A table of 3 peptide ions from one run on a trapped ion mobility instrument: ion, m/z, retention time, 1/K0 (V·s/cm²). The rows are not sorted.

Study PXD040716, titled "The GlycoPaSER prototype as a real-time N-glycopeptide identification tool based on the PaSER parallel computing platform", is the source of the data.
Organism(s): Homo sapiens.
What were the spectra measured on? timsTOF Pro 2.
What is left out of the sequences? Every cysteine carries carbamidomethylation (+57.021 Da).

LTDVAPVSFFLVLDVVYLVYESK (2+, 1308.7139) RT 18.2 min; 1/K0 = 1.509
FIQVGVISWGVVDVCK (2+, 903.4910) RT 13.9 min; 1/K0 = 1.114
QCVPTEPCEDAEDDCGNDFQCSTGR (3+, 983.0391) RT 7.8 min; 1/K0 = 1.023